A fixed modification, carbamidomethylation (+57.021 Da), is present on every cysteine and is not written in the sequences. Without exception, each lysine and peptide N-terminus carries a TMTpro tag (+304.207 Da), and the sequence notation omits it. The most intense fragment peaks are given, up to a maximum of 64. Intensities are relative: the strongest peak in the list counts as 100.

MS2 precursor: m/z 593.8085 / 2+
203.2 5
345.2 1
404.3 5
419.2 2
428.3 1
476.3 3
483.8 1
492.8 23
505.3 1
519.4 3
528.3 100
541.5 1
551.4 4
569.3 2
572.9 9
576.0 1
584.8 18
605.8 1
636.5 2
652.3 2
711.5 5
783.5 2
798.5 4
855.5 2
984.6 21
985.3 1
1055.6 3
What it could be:
- VFCSGEAL [0.99]
Modifications: only the fixed ones; Monoisotopic mass: 1185.6025 Da; Matched intensity: 33%; Source protein: Non-ribosomal peptide synthetase (DEJ46_35310, A0A5P2B0C8); Location: 1777-1784; Taxon: Streptomyces venezuelae; Neutral mass: 1185.602 Da; Termini: one end was not made by the enzyme; Order not shown by the fragments: none
Peak annotations: 203.2 y2, 476.3 y5, 636.5 y6, 783.5 y7, 404.3 b1, 551.4 b2, 711.5 b3, 798.5 b4, 855.5 b5, 984.6 b6, 1055.6 b7, 584.8 p-18(2+)

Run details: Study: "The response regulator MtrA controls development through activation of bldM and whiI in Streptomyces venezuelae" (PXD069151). Sample source (organism): Streptomyces venezuelae. The study asks how the response regulator MtrA controls development in Streptomyces venezuelae, whose deletion mutant is bald on R2YE but sporulates on MYM agar. Wild-type and mtrA deletion strains were grown on MYM or R2YE (without glucose) agar and compared by TMT-multiplexed proteomics. Experimental condition: strain: NRRL B-65442; material: mycelium from agar colonies; time: 5 days; mixed channels: wild type and mtrA deletion, each on MYM agar and R2YE agar; genome: NZ_CP018074.1. Protein digestion was performed with trypsin. Mass spectrometer: Orbitrap Eclipse. Fragmentation method: CID. MS2 resolution: low (0.5 m/z tolerance).